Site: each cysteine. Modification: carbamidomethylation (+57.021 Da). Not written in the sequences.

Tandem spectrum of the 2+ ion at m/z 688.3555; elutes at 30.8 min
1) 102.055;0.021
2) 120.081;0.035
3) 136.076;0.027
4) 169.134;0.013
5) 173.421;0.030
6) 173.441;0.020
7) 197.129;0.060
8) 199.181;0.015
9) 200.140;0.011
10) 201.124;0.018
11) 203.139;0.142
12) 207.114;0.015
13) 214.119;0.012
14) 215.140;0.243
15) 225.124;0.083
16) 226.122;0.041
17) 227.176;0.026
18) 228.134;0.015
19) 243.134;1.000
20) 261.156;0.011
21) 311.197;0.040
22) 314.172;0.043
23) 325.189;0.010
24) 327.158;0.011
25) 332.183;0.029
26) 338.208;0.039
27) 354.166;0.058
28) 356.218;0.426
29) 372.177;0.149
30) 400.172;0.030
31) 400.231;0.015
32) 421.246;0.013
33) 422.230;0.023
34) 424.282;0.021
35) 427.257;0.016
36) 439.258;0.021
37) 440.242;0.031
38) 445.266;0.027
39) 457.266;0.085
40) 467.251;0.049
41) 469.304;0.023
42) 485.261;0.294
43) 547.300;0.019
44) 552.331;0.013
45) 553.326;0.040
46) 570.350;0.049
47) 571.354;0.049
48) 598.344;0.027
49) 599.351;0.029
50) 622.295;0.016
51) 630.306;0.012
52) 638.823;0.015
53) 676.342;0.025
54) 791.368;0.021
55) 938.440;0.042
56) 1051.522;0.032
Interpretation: VPQLFDEFPQR
Confidence: 0.90
Mods: none; Formula: C64H94N16O18; Calculated mass: 1374.6932 Da; Error: +2.4 ppm; Intensity explained: 9%; Bonds covered: 8 of 10; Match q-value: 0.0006
Labelled peaks:
mz,ion
400.231,y3+
547.300,y4+
676.342,y5+
791.368,y6+
938.440,y7+
1051.522,y8+
638.823,y10++
197.129,b2+
325.189,b3+
630.306,y10-NH3++
421.246,b4-NH3+
169.134,a2+
102.055,E immonium
120.081,F immonium

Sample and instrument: Organism: Arabidopsis thaliana. RNA polymerase V was affinity purified from an Arabidopsis thaliana T87 cell line stably expressing FLAG-tagged NRPE1 and analysed by LC-MS/MS to confirm its subunit composition, supporting a cryo-EM structure of the Pol V elongation complex bound to KTF1. A single run was acquired. Sample details: strain: T87 cell line; material: cultured cells; genotype: stably expressing 3xFLAG-10xHis-NRPE1 and GFP; extract: anti-FLAG affinity purified Pol V complex; medium: JPL3 medium. Proteins were cut into peptides with trypsin. The measurements used Q Exactive as the mass spectrometer and HCD for fragmentation.